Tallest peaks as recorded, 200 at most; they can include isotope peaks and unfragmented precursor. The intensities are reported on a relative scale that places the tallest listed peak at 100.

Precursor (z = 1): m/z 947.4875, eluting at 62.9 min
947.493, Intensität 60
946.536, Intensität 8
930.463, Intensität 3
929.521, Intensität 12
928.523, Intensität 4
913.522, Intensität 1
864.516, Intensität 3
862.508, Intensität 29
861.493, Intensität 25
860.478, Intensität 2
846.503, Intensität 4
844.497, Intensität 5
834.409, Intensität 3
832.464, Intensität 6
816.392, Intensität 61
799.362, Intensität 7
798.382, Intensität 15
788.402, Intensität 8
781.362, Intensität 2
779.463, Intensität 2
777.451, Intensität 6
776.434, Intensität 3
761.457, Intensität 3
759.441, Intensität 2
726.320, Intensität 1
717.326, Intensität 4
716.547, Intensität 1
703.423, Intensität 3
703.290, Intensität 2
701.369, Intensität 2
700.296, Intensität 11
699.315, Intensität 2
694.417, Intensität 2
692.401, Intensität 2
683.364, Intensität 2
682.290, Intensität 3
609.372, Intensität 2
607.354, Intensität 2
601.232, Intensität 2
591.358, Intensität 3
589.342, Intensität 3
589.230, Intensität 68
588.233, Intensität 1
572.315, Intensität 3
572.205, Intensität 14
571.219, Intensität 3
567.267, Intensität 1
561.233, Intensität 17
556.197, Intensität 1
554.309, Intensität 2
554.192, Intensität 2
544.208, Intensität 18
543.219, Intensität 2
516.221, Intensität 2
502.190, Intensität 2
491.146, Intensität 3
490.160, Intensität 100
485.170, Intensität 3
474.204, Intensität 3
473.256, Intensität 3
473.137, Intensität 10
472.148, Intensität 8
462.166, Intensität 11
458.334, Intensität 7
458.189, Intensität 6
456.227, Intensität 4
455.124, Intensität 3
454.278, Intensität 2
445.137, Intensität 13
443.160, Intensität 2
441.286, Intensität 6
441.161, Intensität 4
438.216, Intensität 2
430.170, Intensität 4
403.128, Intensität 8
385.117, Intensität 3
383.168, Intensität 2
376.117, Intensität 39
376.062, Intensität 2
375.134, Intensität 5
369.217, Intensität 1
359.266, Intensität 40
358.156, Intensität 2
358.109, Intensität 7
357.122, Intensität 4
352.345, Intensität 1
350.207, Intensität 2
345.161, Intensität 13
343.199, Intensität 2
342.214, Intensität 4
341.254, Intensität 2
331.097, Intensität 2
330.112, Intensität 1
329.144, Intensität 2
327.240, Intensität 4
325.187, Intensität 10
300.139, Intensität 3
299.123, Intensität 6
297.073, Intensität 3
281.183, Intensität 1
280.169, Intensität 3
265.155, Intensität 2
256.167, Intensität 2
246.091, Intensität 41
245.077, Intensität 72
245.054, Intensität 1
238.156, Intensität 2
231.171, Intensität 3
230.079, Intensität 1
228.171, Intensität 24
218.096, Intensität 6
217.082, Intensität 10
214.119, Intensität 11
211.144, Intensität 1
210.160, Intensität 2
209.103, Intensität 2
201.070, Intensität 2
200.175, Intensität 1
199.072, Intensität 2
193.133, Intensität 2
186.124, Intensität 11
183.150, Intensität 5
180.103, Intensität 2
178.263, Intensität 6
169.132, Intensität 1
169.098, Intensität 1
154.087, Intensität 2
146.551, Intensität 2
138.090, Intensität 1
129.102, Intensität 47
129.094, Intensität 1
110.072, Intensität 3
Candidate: DEMNVKVL
Est. probability: 0.99
Lower-ranked matches: none in contention
PTMs: none | Elemental formula: C40H70N10O14S | Share of listed intensity explained: 66% | Cleavages seen: 7 of 7 | From protein: Myosin light polypeptide 6 (MYL6, P60660) | Location: 58-65 | Organism: Homo sapiens | Precursor neutral mass: 946.480 Da
Assignments: 186.124 -> int. NV-28; 200.175 -> int. VK-28; 214.119 -> int. NV; 217.082 -> a_2; 218.096 -> int. MN-28; 228.171 -> int. VK; 231.171 -> y_2; 245.077 -> b_2; 246.091 -> int. MN; 327.240 -> int. VKV; 341.254 -> y_3-18; 342.214 -> int. NVK; 345.161 -> int. MNV; 357.122 -> int. EMN-18; 359.266 -> y_3; 375.134 -> int. EMN; 376.117 -> b_3; 441.286 -> int. NVKV; 458.334 -> y_4; 462.166 -> a_4; 472.148 -> b_4-18; 473.137 -> b_4-17; 473.256 -> int. MNVK; 474.204 -> int. EMNV; 490.160 -> b_4; 561.233 -> a_5; 571.219 -> b_5-18; 572.205 -> b_5-17; 589.230 -> b_5; 699.315 -> b_6-18; 700.296 -> b_6-17; 703.423 -> y_6; 717.326 -> b_6; 788.402 -> a_7; 798.382 -> b_7-18; 799.362 -> b_7-17; 816.392 -> b_7; 832.464 -> y_7; 930.463 -> p-17; 947.493 -> p

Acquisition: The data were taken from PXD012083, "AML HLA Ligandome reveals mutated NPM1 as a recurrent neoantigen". The sample material stems from Homo sapiens. Sample conditions: clinical group: acute myeloid leukemia; extract: HLA-bound peptides (immunoprecipitation). Note that the peptides were measured with no protease digestion. The spectra were recorded with HCD fragmentation.